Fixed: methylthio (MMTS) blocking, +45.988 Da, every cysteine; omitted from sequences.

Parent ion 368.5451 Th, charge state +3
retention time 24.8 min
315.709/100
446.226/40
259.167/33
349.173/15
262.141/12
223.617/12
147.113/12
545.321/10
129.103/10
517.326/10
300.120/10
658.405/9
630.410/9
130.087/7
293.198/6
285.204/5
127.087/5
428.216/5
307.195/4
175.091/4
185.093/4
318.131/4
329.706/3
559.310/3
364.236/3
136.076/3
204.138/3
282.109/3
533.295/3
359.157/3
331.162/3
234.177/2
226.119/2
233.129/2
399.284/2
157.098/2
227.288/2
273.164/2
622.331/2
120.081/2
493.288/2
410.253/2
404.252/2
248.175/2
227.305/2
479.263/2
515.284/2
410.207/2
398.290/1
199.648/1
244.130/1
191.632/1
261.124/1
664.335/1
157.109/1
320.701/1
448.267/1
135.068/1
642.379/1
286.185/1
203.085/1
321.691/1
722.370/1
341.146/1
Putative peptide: RKPYLPSDK
Assignment confidence: secure
Monoisotopic mass: 1102.6135 Da
Precursor mass error: -0.0 ppm
Explained intensity: 48%
Order not fixed by the main ion series: R1-K2
Peak annotations:
446.226 → y4
349.173 → y3
262.141 → y2
223.617 → y4++
147.113 → y1
545.321 → b4
129.103 → y1-H2O
517.326 → a4
300.120 → internal-PSD
658.405 → b5
630.410 → a5
130.087 → y1-NH3
285.204 → b2
428.216 → y4-H2O
175.091 → y3++
329.706 → b5++
559.310 → y5
136.076 → Imm-Y
282.109 → internal-PSD-H2O
331.162 → y3-H2O
273.164 → b4++
479.263 → b8++
244.130 → y2-H2O
191.632 → b3++
320.701 → b5-H2O++
722.370 → y6

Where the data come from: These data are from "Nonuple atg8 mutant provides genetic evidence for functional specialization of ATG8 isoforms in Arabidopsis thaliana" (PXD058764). This one is from Arabidopsis thaliana. Sample details: strain: Col-0; material: seedlings, 7-day-old; extract: streptavidin pull-down of biotinylated proteins, on-bead trypsin digest. The proteins underwent trypsin digestion. Instrument used: Orbitrap Exploris 480. Fragmentation used: HCD.